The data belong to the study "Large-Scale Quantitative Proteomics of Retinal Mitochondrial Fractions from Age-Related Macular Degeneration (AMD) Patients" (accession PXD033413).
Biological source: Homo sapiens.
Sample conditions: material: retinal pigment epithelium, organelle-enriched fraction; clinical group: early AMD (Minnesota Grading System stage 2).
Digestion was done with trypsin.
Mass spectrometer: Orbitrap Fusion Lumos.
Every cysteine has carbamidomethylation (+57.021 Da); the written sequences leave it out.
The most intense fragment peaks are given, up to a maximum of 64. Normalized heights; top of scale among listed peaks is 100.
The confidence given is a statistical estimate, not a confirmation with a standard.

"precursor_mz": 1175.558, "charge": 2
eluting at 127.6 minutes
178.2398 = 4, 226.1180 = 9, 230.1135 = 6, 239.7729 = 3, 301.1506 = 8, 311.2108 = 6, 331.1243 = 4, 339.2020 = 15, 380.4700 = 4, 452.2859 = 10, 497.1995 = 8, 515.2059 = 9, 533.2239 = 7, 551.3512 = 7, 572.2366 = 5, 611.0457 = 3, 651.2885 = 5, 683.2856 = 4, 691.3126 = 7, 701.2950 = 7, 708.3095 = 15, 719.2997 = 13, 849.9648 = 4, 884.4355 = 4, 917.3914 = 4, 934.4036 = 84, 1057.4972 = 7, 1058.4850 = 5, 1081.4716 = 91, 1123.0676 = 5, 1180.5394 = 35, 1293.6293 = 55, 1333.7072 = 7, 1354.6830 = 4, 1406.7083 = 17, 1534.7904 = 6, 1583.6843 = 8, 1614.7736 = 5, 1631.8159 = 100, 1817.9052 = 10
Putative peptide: TTSGGEWPQILVFPEGTCTNR, confident, 99%
PTMs: only the fixed ones | Bonds covered: 9 of 20 | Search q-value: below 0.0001 | Organism: Homo sapiens
Identified fragments: 226.1180 is int PQ; 331.1243 is int SGGE; 339.2020 is int PQI; 452.2859 is int PQIL; 515.2059 is b6-18; 533.2239 is b6; 551.3512 is int PQILV; 651.2885 is y5; 701.2950 is b7-18; 708.3095 is y6; 719.2997 is b7; 934.4036 is y8; 1057.4972 is b10; 1081.4716 is y9; 1180.5394 is y10; 1293.6293 is y11; 1406.7083 is y12; 1631.8159 is y14; 1817.9052 is y15